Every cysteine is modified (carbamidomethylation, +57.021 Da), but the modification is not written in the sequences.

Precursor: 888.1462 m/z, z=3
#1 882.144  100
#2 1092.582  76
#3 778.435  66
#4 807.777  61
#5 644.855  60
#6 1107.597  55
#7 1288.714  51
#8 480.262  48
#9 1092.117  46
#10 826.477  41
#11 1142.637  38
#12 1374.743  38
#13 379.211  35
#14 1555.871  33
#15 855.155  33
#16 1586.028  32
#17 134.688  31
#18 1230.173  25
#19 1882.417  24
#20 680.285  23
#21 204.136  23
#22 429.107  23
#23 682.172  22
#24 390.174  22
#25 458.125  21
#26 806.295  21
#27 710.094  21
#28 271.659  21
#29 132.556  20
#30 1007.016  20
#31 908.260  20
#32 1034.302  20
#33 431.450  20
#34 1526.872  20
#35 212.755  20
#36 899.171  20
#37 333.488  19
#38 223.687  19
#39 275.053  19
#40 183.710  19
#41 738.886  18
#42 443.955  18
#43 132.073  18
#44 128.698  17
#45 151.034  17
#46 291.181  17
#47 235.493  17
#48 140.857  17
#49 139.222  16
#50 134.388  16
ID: AVAHTVADTLQPGLPHK(succ)PLPSDLGK, probability 0.90
Mods: succinylation on K17 | Monoisotopic mass: 2661.4126 Da | Error: +1.6 ppm | Explained intensity: 48% | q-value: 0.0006 | Source protein: Succinate dehydrogenase [ubiquinone] flavoprotein subunit, mitochondrial (SDH1, Q00711) | Precursor neutral mass: 2661.417 Da
Labelled peaks:
- 204.136: y2
- 379.211: b4
- 480.262: b5
- 644.855: y11++
- 778.435: y14++
- 807.777: y22+++
- 826.477: y8
- 882.144: precursor-H2O+++
- 1092.117: y20++
- 1107.597: b11
- 1142.637: y21++
- 1230.173: b23++
- 1288.714: y11
- 1374.743: b14
- 1555.871: y14

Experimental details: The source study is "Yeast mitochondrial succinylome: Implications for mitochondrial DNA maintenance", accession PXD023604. The origin of the sample is Saccharomyces cerevisiae. Sample details: material: mitochondria (mitoplasts); genotype: wild type; extract: anti-succinyllysine enrichment. Digestion: trypsin. The instrument was LTQ Orbitrap Elite, and the fragmentation method was HCD.